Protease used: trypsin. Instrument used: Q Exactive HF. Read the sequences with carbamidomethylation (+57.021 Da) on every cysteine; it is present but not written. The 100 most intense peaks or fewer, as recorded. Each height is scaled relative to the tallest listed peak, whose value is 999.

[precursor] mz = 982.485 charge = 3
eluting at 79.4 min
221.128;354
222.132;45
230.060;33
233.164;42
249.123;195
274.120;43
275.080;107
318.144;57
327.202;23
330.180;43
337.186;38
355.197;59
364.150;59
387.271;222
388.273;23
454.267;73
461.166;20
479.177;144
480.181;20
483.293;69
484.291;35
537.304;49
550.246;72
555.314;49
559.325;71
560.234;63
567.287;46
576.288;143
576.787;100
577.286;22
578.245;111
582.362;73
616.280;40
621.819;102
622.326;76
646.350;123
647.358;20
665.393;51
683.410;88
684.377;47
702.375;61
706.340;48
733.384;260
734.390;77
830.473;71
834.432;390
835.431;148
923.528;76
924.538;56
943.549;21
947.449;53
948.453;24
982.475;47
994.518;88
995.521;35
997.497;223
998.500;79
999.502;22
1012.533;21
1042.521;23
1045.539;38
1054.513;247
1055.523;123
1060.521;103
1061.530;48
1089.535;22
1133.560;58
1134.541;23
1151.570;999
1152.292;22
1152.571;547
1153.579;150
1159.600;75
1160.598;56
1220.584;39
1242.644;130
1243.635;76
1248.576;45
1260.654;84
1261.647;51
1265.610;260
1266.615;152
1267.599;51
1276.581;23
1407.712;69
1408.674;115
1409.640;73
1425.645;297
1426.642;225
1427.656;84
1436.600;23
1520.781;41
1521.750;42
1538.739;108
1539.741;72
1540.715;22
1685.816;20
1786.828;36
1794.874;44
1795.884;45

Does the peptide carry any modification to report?
Negative.

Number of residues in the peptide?
Length: 27 residues.

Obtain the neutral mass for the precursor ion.
2944.433 Da [(m/z − 1.00728) × 3].

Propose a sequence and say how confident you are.
TFDDVKPGSIVTFICNPGYTSSGDLVR (99%)

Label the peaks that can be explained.
y3 (387.271); y5 (559.325); y6 (646.350); y7 (733.384); y8 (834.432); y9 (997.497); y10 (1054.513); y11 (1151.570); y11++ (576.288); y12 (1265.610); y13 (1425.645); y14 (1538.739); y16 (1786.828); b2 (249.123); b3 (364.150); b4 (479.177); b5 (578.245); b6 (706.340); b9 (947.449); b10 (1060.521); b11 (1159.600); b12 (1260.654); b13 (1407.712); b16 (1794.874); y4-H2O (484.291); y11-H2O (1133.560); y11-NH3 (1134.541); y11-H2O++ (567.287); y12-NH3 (1248.576); b4-H2O (461.166); b5-H2O (560.234); b10-H2O (1042.521); b12-H2O (1242.644); b12-H2O++ (621.819); a2 (221.128); int IC (274.120); int CN (275.080); int PGY (318.144); int PGSI (355.197); int PGSIV (454.267); int PGSIVT (555.314); a2 M+1 (222.132); y3 M+1 (388.273); b4 M+1 (480.181); y11++ M+1 (576.787); y11++ M+2 (577.286); b12-H2O++ M+1 (622.326); y6 M+1 (647.358); y7 M+1 (734.390); y8 M+1 (835.431); b9 M+1 (948.453); y9 M+1 (998.500); y9 M+2 (999.502); y10 M+1 (1055.523); b10 M+1 (1061.530); y11 M+1 (1152.571); y11 M+2 (1153.579); b11 M+1 (1160.598); b12 M+1 (1261.647); y12 M+1 (1266.615); y13 M+1 (1426.642); y13 M+2 (1427.656); y14 M+1 (1539.741); b16 M+1 (1795.884)

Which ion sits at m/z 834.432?
The ion y8 accounts for m/z 834.432: the last 8 residues (TSSGDLVR), charge 1+.

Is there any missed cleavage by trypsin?
No site was missed.